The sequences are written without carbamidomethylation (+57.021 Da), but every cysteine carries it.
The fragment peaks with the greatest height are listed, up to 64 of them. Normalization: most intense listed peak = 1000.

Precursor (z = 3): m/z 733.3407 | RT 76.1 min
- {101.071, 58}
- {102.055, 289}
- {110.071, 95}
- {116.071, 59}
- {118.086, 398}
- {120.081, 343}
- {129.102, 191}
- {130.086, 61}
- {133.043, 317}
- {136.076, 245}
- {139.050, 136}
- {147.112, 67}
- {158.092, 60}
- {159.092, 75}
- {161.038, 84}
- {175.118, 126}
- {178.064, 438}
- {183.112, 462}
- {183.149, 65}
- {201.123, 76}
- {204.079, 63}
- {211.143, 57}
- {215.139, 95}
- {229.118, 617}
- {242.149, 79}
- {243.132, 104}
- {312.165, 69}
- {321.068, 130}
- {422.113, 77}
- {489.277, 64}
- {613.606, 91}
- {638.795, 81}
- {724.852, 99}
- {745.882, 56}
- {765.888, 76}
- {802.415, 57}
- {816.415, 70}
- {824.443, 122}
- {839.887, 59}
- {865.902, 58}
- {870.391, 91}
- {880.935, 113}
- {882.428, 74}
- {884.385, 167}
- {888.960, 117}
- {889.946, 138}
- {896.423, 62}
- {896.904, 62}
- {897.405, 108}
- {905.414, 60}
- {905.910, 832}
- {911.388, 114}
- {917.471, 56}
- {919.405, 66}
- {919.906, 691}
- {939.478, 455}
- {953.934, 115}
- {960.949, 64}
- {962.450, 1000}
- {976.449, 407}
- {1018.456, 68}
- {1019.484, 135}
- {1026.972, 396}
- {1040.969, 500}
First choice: CCTESLVNRRPCFSALEV
Posterior probability: 99%
PTMs: only the fixed ones
Molecular formula: C90H148N28O30S3
Calculated monoisotopic mass: 2197.0078 Da
Mass error: -3.4 ppm
Explained intensity: 49%
Backbone bonds with an ion: 9 of 17
Protein's organism: Homo sapiens
Order not fixed by the main ion series: S5-R10, P11-S14
Marked peaks: imm E (102.055), y1 (118.086), imm F (120.081), a1 (133.043), SL-H2O internal (183.112), SL internal (201.123), LE-CO internal (215.139), y2-H2O (229.118), LE internal (243.132), b2 (321.068), b3 (422.113), b10(2+) (638.795), y14(2+) (824.443), b14(2+) (884.385), y15(2+) (888.960), b15-NH3(2+) (911.388), b15(2+) (919.906), y16(2+) (939.478), b16(2+) (976.449), y17(2+) (1019.484), b17(2+) (1040.969)

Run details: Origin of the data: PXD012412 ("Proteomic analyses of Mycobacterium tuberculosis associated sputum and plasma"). The study covers Mycobacterium tuberculosis and Homo sapiens. The peptides result from digestion with trypsin. MS/MS on Q Exactive, fragmentation by HCD.